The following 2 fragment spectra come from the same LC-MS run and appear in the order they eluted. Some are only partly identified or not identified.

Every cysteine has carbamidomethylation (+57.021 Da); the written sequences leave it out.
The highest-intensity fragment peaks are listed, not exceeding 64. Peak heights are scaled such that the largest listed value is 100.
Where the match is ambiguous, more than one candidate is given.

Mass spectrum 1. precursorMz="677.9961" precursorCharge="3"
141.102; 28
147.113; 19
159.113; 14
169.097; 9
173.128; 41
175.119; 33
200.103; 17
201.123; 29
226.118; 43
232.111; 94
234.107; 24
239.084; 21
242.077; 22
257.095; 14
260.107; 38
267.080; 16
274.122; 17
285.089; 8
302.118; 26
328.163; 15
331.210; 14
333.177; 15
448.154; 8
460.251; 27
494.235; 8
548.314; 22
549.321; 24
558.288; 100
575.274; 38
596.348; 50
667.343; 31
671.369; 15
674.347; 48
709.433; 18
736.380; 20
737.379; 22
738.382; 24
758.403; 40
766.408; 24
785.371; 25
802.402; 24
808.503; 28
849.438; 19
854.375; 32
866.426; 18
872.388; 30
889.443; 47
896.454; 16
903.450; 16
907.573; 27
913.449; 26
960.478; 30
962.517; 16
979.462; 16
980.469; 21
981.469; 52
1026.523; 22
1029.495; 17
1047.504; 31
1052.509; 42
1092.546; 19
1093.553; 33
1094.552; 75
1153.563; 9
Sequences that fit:
  N[Deamidated]LHQSGFSLSGTQVDEGVR	0.65
  NLHQ[Deamidated]SGFSLSGTQVDEGVR	0.30
The fragments leave the site open.
Species: Mus musculus; Measured neutral mass: 2030.966 Da
Annotation under the best match: 175.119 (y1); 331.210 (y3); 460.251 (y4); 575.274 (y5); 674.347 (y6); 802.402 (y7); 903.450 (y8); 960.478 (y9); 1047.504 (y10); 494.235 (b4); 872.388 (b8); 1029.495 (y10-H2O); 854.375 (b8-H2O); 201.123 (a2)

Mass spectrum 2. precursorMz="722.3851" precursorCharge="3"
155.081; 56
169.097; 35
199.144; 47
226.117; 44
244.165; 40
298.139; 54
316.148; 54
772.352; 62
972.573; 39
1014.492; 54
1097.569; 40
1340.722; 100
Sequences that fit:
  GPASTPAELPWTNIDLKEPK picked at isotope +1	0.60
  none of these	0.40
Measured neutral mass: 2164.133 Da (M+1 peak)
Annotation: 244.165 (y2); 1340.722 (y11); 155.081 (b2); 226.117 (b3); 298.139 (internal-PAE)

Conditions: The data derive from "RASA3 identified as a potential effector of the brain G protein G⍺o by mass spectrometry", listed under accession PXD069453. The sample analysed here came from Mus musculus. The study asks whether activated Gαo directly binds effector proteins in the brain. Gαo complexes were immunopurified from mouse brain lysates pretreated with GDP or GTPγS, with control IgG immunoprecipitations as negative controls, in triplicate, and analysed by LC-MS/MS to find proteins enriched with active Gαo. Whole brain lysate pretreated with GDP or GTPγS; anti-Gαo or control IgG crosslinked-bead IP; short SDS-PAGE gel plug, in-gel trypsin digestion; nanoACQUITY UPLC C18, Q Exactive Plus DDA HCD. The sample: material: whole brain lysate immunoprecipitate; treatment: control IgG IP; extract: gel plug in-gel tryptic digest. The peptides result from digestion with trypsin. Mass spectrometer used: Q Exactive Plus.